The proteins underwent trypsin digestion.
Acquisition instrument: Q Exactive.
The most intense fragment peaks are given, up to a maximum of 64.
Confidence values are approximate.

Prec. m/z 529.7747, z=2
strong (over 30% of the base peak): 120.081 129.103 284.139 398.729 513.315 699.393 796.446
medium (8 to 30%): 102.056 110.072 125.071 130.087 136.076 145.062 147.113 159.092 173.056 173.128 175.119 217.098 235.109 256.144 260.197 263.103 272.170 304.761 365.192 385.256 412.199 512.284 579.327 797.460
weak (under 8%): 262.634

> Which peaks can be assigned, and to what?
120.081 F immonium
159.092 W immonium
175.119 y1
235.109 a2
256.144 PW-CO internal
263.103 b2
272.170 y2
284.139 PW internal
385.256 y3
398.729 y6²⁺
412.199 PWQ internal
513.315 y4
699.393 y5
796.446 y6

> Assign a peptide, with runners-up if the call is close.
FDPWQLPR (99%)

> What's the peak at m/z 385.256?
mz=385.256; ion=y3; description=the last 3 residues (LPR), charge 1+

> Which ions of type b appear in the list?
b2.

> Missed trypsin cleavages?
None.